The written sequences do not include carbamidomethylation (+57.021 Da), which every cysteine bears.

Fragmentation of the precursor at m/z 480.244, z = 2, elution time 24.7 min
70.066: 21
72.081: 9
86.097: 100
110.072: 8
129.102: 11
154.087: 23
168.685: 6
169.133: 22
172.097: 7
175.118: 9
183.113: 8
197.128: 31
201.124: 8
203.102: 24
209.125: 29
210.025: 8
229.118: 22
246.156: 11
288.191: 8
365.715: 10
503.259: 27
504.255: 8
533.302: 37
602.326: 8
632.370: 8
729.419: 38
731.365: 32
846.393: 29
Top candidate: LDEVQEAR
Posterior probability: 0.99
Could also be: none close
Formula: C39H66N12O16; Matched intensity: 46%; Bonds covered: 6 of 7; Precursor neutral mass: 958.473 Da; Order not shown by the fragments: Q5-E6
Fragment ions: 175.118 [y1], 246.156 [y2], 503.259 [y4], 602.326 [y5], 731.365 [y6], 846.393 [y7], 229.118 [b2], 201.124 [a2], 72.081 [Imm-V], 86.097 [Imm-L/I]

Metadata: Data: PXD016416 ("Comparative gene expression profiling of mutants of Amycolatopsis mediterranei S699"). The sample is from Amycolatopsis mediterranei S699. Sample details: material: cells. The digestion used trypsin. Spectrometer: Q Exactive.